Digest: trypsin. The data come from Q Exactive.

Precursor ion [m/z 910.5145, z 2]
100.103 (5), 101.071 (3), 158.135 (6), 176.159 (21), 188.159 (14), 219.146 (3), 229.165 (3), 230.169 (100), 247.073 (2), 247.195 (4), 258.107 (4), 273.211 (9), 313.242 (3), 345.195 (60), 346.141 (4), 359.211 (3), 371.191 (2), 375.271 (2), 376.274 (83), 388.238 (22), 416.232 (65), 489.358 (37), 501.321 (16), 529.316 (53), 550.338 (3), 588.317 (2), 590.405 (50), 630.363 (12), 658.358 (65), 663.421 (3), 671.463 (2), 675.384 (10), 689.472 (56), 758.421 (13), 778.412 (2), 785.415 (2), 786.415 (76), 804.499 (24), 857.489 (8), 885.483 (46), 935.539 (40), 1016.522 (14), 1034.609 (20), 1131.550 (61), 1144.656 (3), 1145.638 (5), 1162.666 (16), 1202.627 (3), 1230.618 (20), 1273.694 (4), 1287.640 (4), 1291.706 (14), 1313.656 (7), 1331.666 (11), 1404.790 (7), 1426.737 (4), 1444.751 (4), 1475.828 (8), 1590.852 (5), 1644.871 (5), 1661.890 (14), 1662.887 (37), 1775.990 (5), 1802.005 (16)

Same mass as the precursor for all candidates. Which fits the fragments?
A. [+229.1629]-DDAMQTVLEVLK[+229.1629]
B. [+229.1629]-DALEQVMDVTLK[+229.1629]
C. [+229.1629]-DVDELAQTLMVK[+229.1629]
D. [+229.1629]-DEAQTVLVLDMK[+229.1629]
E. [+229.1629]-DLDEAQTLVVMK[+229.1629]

B: [+229.1629]-DALEQVMDVTLK[+229.1629]. Ion matches (b and y): 6 for A, 22 for B, 4 for C, 4 for D and 4 for E.

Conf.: firm
Assignments: whole tag at 230.169; y1 at 376.274; b5 at 786.415; b4 at 658.358; b2 at 416.232; b8 at 1131.550; b1 at 345.195; y4 at 689.472; b3 at 529.316; y3 at 590.405; b6 at 885.483; y6 at 935.539; y2 at 489.358; y5 at 804.499; a2 at 388.238; y7 at 1034.609; b9 at 1230.618; a3 at 501.321; y8 at 1162.666; b7 at 1016.522; y9 at 1291.706; a5 at 758.421; a4 at 630.363; b10 at 1331.666; a6 at 857.489; y11 at 1475.828; y10 at 1404.790; b10-H2O at 1313.656; y8-NH3 at 1145.638; internal VMD at 346.141; internal EQ at 258.107; b11 at 1444.751; y9-H2O at 1273.694; b11-H2O at 1426.737; y8-H2O at 1144.656; Q immonium at 101.071; a9 at 1202.627; y4-H2O at 671.463; internal MD at 247.073; internal LEQ at 371.191